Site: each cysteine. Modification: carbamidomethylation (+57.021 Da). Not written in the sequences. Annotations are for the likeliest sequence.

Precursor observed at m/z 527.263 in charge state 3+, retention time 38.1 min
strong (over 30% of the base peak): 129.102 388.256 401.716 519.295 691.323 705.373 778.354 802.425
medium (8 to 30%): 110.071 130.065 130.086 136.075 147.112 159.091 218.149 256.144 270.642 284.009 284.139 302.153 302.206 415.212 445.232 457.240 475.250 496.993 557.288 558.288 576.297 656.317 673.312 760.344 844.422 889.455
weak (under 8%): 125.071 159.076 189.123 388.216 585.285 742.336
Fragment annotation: {"y7²⁺": 401.716, "y7": 802.425, "y6": 705.373, "y5": 519.295, "b7": 691.323, "y4": 388.256, "y1-H2O": 129.102, "b8": 778.354, "b8-H2O": 760.344, "internal-PW": 284.139, "y2": 218.149, "y1": 147.112, "immonium W": 159.091, "b5": 475.250, "internal-PW-CO": 256.144, "b6-H2O": 558.288, "y8": 889.455, "b5-H2O": 457.240, "b7-H2O": 673.312, "b6": 576.297, "y1-NH3": 130.086, "internal-MGL": 302.153, "internal-PWMGLA": 656.317, "y8²⁺": 445.232, "internal-PWMGL": 585.285, "b4": 388.216, "internal-SA": 159.076}
Best match: KTSASTDSPWMGLAK
Confidence in the match: 0.99
Modifications: none
Share of listed intensity explained: 86%
Cleavages seen: 10 of 14
Protein match: Zinc finger FYVE domain-containing protein 1 (ZFYVE1, Q9HBF4)
Protein positions: 487-501
Residues whose order the peaks leave open: K1-A4, G12-L13

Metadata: Species: Homo sapiens. Fragmentation mode: HCD.